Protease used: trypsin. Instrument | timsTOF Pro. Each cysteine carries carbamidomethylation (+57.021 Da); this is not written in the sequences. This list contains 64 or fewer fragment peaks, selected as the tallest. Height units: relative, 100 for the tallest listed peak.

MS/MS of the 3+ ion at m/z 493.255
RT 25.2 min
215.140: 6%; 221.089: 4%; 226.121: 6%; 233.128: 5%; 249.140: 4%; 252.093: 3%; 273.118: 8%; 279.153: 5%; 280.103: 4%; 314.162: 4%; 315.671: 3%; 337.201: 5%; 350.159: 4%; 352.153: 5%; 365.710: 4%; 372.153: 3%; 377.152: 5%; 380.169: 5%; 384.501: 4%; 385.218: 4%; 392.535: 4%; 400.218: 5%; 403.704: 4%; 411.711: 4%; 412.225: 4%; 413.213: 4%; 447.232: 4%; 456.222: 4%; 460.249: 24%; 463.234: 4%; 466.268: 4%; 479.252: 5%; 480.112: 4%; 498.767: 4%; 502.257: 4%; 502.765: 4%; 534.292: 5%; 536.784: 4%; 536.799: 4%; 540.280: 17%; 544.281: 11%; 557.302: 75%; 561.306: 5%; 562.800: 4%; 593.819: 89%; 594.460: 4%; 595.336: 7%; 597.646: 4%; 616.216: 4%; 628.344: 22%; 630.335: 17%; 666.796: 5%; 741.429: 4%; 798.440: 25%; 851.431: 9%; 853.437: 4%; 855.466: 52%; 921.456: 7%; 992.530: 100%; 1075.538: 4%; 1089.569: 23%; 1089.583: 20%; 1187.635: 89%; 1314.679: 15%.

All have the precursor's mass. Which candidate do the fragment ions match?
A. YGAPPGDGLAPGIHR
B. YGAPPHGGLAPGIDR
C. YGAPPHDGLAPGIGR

Candidate B, YGAPPHGGLAPGIDR. Per candidate, the matched b and y ions number 5 for A, 14 for B and 6 for C.

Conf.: confident
Peak assignments: 221.089 is b2, 273.118 is y2-NH3, 279.153 is y5^2+, 385.218 is y3-H2O, 460.249 is y4, 536.784 is y11-NH3^2+, 540.280 is y5-NH3, 557.302 is y5, 593.819 is y12^2+, 628.344 is y6, 741.429 is y7, 798.440 is y8, 855.466 is y9, 921.456 is b10, 992.530 is y10, 1075.538 is b12, 1089.583 is y11, 1314.679 is y14